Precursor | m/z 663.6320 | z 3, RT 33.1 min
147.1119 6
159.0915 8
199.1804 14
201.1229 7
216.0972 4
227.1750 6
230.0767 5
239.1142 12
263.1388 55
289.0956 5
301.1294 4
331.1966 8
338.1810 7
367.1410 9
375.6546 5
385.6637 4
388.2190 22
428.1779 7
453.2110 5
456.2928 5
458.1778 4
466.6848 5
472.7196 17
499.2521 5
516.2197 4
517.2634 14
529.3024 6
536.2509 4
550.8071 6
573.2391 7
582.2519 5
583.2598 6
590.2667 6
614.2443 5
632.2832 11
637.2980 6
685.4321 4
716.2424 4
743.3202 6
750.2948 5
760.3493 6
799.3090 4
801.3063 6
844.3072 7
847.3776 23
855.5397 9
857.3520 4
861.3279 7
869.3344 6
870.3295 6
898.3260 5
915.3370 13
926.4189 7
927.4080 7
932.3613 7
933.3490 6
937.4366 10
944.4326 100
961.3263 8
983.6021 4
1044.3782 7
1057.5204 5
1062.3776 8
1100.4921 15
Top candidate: WNNTGC(cam)QALPSQDEGPSK (prob. 99%)
Modifications: carbamidomethylation on C6
Theoretical neutral mass: 1987.8694 Da
Precursor error: +2.4 ppm
Cleavages seen: 13 of 17
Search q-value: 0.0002
Species: Homo sapiens
Residues whose order the peaks leave open: W1-N2, N3-T4, C6-Q7, P16-S17
Peak identities: 147.1119 is y1, 159.0915 is imm(W), 216.0972 is internal-NT, 289.0956 is internal-C(cam)Q, 301.1294 is b2, 331.1966 is y3, 388.2190 is y4, 428.1779 is internal-PSQD, 472.7196 is y9++, 499.2521 is y5-H2O, 516.2197 is b4, 517.2634 is y5, 573.2391 is b5, 614.2443 is internal-PSQDEG, 632.2832 is y6, 716.2424 is b6-NH3, 743.3202 is y7-NH3, 760.3493 is y7, 844.3072 is b7-NH3, 847.3776 is y8, 861.3279 is b7, 915.3370 is b8-NH3, 926.4189 is y9-H2O, 927.4080 is y9-NH3, 932.3613 is b8, 944.4326 is y9, 1057.5204 is y10

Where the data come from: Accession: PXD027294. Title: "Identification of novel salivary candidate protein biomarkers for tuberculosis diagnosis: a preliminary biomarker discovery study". The origin of the sample is Homo sapiens. Recorded for this sample: material: saliva. Proteolytic enzyme: trypsin. The fragmentation method was HCD, and the measurements were made on Q Exactive.